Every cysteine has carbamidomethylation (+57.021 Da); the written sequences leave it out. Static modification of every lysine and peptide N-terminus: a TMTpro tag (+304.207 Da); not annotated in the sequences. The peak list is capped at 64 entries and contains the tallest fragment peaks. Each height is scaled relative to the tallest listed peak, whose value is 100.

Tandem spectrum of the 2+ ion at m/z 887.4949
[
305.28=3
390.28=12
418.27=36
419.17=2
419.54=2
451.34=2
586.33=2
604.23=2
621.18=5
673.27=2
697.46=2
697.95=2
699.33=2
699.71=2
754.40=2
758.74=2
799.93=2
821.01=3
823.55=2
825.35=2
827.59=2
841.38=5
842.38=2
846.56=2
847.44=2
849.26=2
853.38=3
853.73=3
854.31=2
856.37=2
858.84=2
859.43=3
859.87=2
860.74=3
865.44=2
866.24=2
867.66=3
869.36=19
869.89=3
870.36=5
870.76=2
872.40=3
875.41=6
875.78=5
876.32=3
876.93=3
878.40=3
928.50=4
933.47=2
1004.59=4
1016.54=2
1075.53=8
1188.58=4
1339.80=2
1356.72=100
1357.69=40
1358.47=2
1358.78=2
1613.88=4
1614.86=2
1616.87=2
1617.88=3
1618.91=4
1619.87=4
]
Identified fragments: 841.38 = y7, 928.50 = y8 +S, 1075.53 = y9 +F, 1188.58 = y10 +I, 1356.72 = y12 +PA, 418.27 = b1 +I, 586.33 = b3 +PA, 846.56 = b5 +IF, 1339.80 = y12-NH3, 390.28 = a1, 878.40 = precursor-H2O²⁺, 419.17 = b1 isotope, 842.38 = y7 isotope, 1357.69 = y12 isotope
Candidate: IPAIFSPAFYTSR
Estimated probability: 0.98
Calculated monoisotopic mass: 1772.9786 Da | Error: -1.9 ppm | Share of listed intensity explained: 61% | Bond coverage: 5 of 12 | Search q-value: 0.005 | Order not shown by the fragments: P2-A3, P7-R13

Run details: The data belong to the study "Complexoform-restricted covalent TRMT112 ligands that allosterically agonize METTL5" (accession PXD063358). Origin (species): Homo sapiens. Conditions of this sample: strain: Ramos; material: cells; extract: streptavidin enrichment of probe-labelled proteins (protein-directed ABPP); method: TMT multiplex, MS3, Orbitrap; multiplexed conditions: DMSO or competitors FWG-1A, FWG-1B, FWG-2A, FWG-2B (50 µM, 3 h) followed by alkyne probes FWG-3A, FWG-3B, FWG-4A, FWG-4B (10 µM, 1 h); fraction: 03. Enzyme: trypsin. Precursors were fragmented using CID. The fragment scans are low resolution (about ±0.5 m/z).